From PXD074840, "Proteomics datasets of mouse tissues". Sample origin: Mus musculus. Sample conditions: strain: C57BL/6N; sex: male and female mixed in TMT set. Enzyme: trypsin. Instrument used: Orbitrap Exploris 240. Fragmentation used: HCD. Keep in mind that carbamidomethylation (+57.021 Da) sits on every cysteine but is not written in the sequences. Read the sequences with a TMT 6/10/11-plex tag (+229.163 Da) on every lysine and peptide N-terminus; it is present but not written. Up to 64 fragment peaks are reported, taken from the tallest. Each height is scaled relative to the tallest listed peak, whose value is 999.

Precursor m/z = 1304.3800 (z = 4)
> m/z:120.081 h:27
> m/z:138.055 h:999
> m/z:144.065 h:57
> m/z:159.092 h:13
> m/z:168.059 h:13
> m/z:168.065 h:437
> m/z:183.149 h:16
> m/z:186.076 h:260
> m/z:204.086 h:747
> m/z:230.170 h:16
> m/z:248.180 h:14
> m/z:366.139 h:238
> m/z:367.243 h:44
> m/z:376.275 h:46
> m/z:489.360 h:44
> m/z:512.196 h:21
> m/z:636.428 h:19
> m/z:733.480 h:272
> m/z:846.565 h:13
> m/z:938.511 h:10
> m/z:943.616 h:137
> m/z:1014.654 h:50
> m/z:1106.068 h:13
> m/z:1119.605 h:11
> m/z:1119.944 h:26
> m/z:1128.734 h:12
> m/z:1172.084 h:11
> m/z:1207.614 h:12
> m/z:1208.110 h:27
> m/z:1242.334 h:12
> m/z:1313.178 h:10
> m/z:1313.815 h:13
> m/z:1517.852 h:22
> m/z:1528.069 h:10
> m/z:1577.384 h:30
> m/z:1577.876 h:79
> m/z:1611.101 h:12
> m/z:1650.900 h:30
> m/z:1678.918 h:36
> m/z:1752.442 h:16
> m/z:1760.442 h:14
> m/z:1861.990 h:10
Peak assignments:
y1 +K 376.275
y2 +L 489.360
y3 +F 636.428
y4 +P 733.480
y4²⁺ 367.243
y5 +I 846.565
y6 +P 943.616
y7 +A 1014.654
y9 +WI 1313.815
HexNAc fragment 138.055
HexNAc fragment 144.065
HexNAc-2H2O 168.065
HexNAc-H2O 186.076
HexNAc 204.086
HexHexNAc 366.139
HexHexNAcFuc 512.196
Y2³⁺ 1119.605
Y1²⁺ 1577.384
Y2²⁺ 1678.918
immonium F 120.081
immonium W 159.092
tag ion 230.170
Y2³⁺ iso1 1119.944
Y1²⁺ iso1 1577.876
Suggested sequence: SNVTRPSEFNYIWIAPIPFLK plus an N-glycan near 2264 Da; its composition is open (90%)
Measured neutral mass: 5213.491 Da